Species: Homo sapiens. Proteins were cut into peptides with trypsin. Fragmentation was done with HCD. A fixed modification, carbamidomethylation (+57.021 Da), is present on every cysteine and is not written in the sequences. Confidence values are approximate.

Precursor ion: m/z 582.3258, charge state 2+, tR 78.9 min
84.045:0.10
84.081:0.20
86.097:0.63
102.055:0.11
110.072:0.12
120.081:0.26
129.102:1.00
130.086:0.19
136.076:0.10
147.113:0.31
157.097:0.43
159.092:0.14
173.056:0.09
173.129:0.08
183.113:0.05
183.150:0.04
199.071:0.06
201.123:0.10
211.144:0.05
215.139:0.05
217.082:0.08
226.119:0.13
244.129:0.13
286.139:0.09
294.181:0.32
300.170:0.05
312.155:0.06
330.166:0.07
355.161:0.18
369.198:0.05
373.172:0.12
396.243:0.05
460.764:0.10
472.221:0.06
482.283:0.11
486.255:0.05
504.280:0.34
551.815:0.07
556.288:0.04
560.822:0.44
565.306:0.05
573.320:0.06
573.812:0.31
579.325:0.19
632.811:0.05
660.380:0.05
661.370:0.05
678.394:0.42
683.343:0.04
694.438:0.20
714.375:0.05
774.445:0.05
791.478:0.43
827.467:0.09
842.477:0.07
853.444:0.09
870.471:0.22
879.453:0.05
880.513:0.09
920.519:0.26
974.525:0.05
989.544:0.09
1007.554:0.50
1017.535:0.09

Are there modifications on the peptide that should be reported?
Yes. On the peptide: carbamylation on the N-terminus.

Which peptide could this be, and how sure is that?
[Carbamyl]-LSEIVREFK [0.99]

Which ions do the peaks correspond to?
84.05 = imm(E-H2O), 84.08 = imm(K-NH3), 86.10 = imm(L/I), 102.06 = imm(E), 120.08 = imm(F), 129.10 = a1+, 130.09 = y1-NH3+, 147.11 = y1+, 157.10 = b1+, 199.07 = int(SE-H2O), 217.08 = int(SE), 226.12 = b2-H2O+, 244.13 = b2+, 294.18 = y2+, 312.16 = int(SEI-H2O), 330.17 = int(SEI), 355.16 = b3-H2O+, 373.17 = b3+, 396.24 = y6++, 460.76 = y7++, 486.26 = b4+, 504.28 = y8++, 573.32 = p-H2O++, 573.81 = p-NH3++, 579.33 = y4+, 660.38 = y5-H2O+, 661.37 = y5-NH3+, 678.39 = y5+, 774.45 = y6-NH3+, 791.48 = y6+, 842.48 = a7+, 853.44 = b7-NH3+, 870.47 = b7+, 920.52 = y7+, 989.54 = y8-H2O+, 1007.55 = y8+, 1017.54 = b8+

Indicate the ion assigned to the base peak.
The peak at m/z 129.102 is the ion a1+, which here means the first residue (L), charge 1+, minus CO.